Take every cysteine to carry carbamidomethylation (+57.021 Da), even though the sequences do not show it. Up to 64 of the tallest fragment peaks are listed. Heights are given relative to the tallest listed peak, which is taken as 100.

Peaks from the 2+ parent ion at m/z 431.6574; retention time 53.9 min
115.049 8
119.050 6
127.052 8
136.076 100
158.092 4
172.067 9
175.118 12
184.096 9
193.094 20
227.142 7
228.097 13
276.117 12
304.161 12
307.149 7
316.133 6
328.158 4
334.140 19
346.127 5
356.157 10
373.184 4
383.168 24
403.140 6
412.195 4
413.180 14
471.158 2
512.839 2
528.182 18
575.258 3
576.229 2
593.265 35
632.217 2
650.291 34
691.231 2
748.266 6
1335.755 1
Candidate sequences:
* GGGYGS(ph)ER, confident, 99%
Mods: phosphorylation on S6; Formula: C31H48N11O16P; Bond coverage: 7 of 7; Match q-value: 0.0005
Matched peaks: 115.05 [b2+], 136.08 [immonium Y], 158.09 [y1-NH3+], 175.12 [y1+], 304.16 [y2+], 346.13 [y5++], 373.18 [y3-H3PO4+], 403.14 [y7++], 471.16 [y3+], 528.18 [y4+], 593.27 [y5-H3PO4+], 650.29 [y6-H3PO4+], 691.23 [y5+], 748.27 [y6+]

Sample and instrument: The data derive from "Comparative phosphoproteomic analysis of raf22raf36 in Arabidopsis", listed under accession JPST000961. Biological source: Arabidopsis thaliana. Digestion of the proteins employed trypsin. The instrument used was TripleTOF 5600.